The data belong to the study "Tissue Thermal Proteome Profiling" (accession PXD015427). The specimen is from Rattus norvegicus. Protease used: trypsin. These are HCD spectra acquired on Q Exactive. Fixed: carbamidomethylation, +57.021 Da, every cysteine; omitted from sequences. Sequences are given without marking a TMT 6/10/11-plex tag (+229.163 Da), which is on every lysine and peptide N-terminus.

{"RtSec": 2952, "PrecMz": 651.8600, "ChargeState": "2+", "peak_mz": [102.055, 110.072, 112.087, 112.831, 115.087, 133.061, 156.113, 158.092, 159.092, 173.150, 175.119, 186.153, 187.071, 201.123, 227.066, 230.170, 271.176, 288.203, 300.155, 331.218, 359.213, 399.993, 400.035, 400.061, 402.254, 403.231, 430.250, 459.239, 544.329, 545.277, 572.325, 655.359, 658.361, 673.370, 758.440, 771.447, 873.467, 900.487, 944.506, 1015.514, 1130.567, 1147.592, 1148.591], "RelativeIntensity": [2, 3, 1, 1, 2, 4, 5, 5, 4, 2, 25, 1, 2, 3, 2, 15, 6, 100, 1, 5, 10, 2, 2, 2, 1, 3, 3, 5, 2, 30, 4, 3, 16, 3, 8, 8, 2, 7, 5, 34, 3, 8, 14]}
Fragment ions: 175.119 (y1), 288.203 (y2), 403.231 (y3), 758.440 (y6), 873.467 (y7), 944.506 (y8), 359.213 (b1), 430.250 (b2), 545.277 (b3), 658.361 (b4), 771.447 (b5), 900.487 (b6), 1015.514 (b7), 158.092 (y1-NH3), 271.176 (y2-NH3), 331.218 (a1), 402.254 (a2), 187.071 (int(AD)), 300.155 (int(ADL)), 102.055 (immonium E), 112.087 (immonium R-NH3), 230.170 (tag ion)
Proposed peptide: EADLLEDIR
Match confidence: secure
Competing matches: none in contention
Elemental formula: C53[13C]4H96N13[15N]O20
Error: +1.9 ppm
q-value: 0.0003
Source protein: F-BAR and double SH3 domains protein 1 (Fchsd1, A6J3E2)
Protein positions: 32-40